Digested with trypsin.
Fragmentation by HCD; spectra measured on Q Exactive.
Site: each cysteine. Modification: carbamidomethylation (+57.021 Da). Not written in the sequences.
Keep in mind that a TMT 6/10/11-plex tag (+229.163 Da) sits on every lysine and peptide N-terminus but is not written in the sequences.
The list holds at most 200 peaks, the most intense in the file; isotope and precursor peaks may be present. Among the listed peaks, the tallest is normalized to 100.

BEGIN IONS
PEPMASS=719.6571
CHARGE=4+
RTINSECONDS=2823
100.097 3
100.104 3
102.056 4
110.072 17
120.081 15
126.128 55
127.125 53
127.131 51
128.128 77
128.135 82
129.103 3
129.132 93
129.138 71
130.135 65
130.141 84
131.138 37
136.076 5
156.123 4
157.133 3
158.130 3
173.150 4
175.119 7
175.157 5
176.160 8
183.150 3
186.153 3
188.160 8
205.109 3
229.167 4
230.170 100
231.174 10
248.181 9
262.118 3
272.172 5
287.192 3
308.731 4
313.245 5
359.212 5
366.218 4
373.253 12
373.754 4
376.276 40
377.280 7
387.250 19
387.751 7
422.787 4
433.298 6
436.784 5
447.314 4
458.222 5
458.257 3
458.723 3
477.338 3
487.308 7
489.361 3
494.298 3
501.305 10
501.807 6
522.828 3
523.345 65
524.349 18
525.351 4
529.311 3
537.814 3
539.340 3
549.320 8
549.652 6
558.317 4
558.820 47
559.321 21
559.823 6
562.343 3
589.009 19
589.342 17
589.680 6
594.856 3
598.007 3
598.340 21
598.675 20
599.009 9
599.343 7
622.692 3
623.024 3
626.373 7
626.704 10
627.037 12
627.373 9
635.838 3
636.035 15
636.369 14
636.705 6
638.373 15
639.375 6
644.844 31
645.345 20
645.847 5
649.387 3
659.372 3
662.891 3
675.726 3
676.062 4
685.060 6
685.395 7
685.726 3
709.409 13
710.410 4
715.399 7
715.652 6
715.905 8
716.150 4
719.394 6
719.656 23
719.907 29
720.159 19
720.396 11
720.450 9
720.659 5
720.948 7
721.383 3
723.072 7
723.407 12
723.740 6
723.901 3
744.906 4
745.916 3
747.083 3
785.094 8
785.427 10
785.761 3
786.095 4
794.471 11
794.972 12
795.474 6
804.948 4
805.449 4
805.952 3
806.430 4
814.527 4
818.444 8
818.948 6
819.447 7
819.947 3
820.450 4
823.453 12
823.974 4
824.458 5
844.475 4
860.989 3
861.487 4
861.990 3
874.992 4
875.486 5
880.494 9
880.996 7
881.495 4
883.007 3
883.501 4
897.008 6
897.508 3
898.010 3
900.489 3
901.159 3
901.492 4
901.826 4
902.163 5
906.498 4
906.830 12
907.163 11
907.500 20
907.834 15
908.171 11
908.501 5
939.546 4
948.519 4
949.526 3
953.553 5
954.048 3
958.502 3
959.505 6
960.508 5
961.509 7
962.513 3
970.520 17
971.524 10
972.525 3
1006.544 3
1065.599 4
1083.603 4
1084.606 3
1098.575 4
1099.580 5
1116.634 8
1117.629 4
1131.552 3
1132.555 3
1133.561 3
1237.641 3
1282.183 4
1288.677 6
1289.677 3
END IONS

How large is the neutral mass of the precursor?
Subtract 1.00728 from the m/z and multiply the result by 4: 2874.599 Da.

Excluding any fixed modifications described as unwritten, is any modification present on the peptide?
No, none to report.

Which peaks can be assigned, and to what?
230.170: tag ion | 129.132: tag reporter | 130.141: tag reporter | 128.135: tag reporter | 128.128: tag reporter | 129.138: tag reporter | 130.135: tag reporter | 523.345: y2 | 126.128: tag reporter | 127.125: tag reporter | 127.131: tag reporter | 558.820: b6(2+) | 376.276: y1 | 131.138: tag reporter | 644.844: b8(2+) | 719.907: p(4+) M+1 | 719.656: p(4+) | 598.340: b10(3+) | 559.321: b6(2+) M+1 | 645.345: internal DGDK | 598.675: b10(3+) M+1 | 387.250: b3(2+) | 720.159: p(4+) M+2 | 524.349: y2 M+1 | 970.520: y6 | 638.373: y3 | 636.035: b11(3+) | 120.081: imm F | 636.369: b11(3+) M+1 | 709.409: y4 | 794.972: y9(2+) M+1 | 823.453: y5 | 723.407: b13(3+) M+1 | 794.471: y9(2+) | 785.427: b15(3+) M+1 | 501.305: b5(2+) | 971.524: y6 M+1 | 231.174: tag ion M+1 | 599.009: b10(3+) M+2 | 880.494: y11(2+) | 549.320: b9(3+) | 785.094: b15(3+) | 715.905: p-NH3(4+) M+2 | 1116.634: b6 | 715.399: p-NH3(4+) | 723.072: b13(3+) | 880.996: y11(2+) M+1 | 387.751: b3(2+) M+1 | 377.280: y1 M+1 | 599.343: b10(3+) M+3 | 685.395: b12(3+) M+1 | 487.308: internal KE | 501.807: b5(2+) M+1 | 559.823: b6(2+) M+2 | 897.008: b10(2+) | 723.740: b13(3+) M+2 | 715.652: p-NH3(4+) M+1 | 685.060: b12(3+) | 1288.677: b8 | 636.705: b11(3+) M+2 | 639.375: y3 M+1 | 795.474: y9(2+) M+2 | 549.652: b9(3+) M+1 | 953.553: b11(2+) | 436.784: b4(2+) | 824.458: y5 M+1 | 806.430: y5-NH3 | 1065.599: y7-H2O | 525.351: y2 M+2 | 710.410: y4 M+1 | 1083.603: y7 | 881.495: y11(2+) M+2 | 102.056: imm E | 786.095: b15(3+) M+3 | 1117.629: b6 M+1 | 716.150: p-NH3(4+) M+3 | 1084.606: y7 M+1 | 897.508: b10(2+) M+1 | 287.192: b1 | 972.525: y6 M+2 | 954.048: b11(2+) M+1 | 685.726: b12(3+) M+2 | 635.838: b8-H2O(2+) | 1289.677: b8 M+1 | 262.118: internal FN | 785.761: b15(3+) M+2 | 898.010: b10(2+) M+2

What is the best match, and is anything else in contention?
GKEVEDGDKFIFNADFK (0.99)

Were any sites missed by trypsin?
2 in total, after K2 and K9.

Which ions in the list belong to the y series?
y1, y2, y3, y4, y5, y6, y7, y9 and y11.

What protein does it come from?
Cullin-4A (Cul4a, Q3TCH7), residues 645 to 661.